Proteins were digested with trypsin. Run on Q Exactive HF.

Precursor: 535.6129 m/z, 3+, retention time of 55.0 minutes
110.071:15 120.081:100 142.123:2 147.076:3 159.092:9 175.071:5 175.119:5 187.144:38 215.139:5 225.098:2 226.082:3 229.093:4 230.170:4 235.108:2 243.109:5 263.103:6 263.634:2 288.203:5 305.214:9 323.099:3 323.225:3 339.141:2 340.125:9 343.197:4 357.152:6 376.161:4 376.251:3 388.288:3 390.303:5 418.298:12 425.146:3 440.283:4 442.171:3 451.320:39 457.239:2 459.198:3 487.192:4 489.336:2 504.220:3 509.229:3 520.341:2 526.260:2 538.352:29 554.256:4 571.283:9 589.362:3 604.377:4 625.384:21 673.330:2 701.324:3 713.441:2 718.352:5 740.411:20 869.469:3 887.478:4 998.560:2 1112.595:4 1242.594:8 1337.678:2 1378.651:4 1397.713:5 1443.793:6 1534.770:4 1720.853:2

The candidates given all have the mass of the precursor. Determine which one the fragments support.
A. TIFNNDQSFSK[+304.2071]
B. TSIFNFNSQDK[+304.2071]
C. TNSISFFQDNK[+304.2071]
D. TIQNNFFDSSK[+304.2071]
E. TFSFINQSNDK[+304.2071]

D - TIQNNFFDSSK[+304.2071].

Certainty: 0.99
Interpreted peaks: y1 +K[+304.2071] at 451.320, y2 +S at 538.352, y3 +S at 625.384, y4 +D at 740.411, y5 +F at 887.478, b2 +TI at 215.139, b3 +Q at 343.197, b4 +N at 457.239, b5 +N at 571.283, b6 +F at 718.352, y2-H2O at 520.341, y5-H2O at 869.469, b5-NH3 at 554.256, b6-NH3 at 701.324, a2 at 187.144, int SS-CO at 147.076, int SS at 175.071, int NN at 229.093, int FD-CO at 235.108, int QN at 243.109, int FD at 263.103, int QNN at 357.152, int NNF at 376.161, int QNNF at 504.220, F immonium at 120.081, intact tag at 305.214